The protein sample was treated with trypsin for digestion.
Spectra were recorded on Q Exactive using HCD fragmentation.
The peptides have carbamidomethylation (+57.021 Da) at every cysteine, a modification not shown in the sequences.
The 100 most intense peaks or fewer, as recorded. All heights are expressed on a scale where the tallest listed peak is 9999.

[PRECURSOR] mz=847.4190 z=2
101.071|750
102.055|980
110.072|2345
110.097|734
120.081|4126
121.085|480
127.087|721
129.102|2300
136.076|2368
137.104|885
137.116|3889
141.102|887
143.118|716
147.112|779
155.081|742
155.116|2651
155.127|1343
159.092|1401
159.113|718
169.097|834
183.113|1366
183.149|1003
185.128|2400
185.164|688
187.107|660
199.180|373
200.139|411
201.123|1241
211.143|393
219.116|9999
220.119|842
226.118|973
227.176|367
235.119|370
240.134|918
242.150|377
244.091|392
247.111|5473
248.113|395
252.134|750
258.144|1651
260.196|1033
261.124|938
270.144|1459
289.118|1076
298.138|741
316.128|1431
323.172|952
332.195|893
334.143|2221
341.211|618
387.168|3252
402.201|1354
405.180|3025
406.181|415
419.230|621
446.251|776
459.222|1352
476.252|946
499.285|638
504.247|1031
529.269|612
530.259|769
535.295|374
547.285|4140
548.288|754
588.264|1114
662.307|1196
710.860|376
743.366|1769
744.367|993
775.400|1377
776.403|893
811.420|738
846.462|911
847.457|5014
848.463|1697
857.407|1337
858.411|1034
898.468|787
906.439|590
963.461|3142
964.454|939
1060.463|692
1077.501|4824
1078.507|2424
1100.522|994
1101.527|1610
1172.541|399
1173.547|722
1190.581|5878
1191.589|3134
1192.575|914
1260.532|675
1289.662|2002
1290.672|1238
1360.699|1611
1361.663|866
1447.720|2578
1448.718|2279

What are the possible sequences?
M[+15.9949]VSAVLNGMLDQSFR[+10.0083]
Certainty: firm

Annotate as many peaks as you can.
imm(Q) at 101.07, imm(F) at 120.08, imm(F) M+1 at 121.09, internal-VS-CO at 159.11, internal-VS-H2O at 169.10, b2-CH4SO at 183.11, y1 at 185.13, internal-VS at 187.11, a2 at 219.12, a2 M+1 at 220.12, internal-VSA-H2O at 240.13, internal-DQ at 244.09, b2 at 247.11, b2 M+1 at 248.11, internal-VSA at 258.14, b3-CH4SO at 270.14, b3-H2O at 316.13, y2 at 332.20, b3 at 334.14, b4-H2O at 387.17, y3-NH3 at 402.20, b4 at 405.18, b4 M+1 at 406.18, y3 at 419.23, a5 at 476.25, b5 at 504.25, y4-H2O at 529.27, y4-NH3 at 530.26, y4 at 547.29, y4 M+1 at 548.29, y5 at 662.31, y6 at 775.40, y6 M+1 at 776.40, y7 at 906.44, y8 at 963.46, y9-NH3 at 1060.46, y9 at 1077.50, y9 M+1 at 1078.51, y10-NH3 at 1173.55, y10 at 1190.58, y10 M+1 at 1191.59, y11 at 1289.66, y11 M+1 at 1290.67, y12 at 1360.70, y13 at 1447.72, y13 M+1 at 1448.72

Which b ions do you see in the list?
b2, b3, b4 and b5.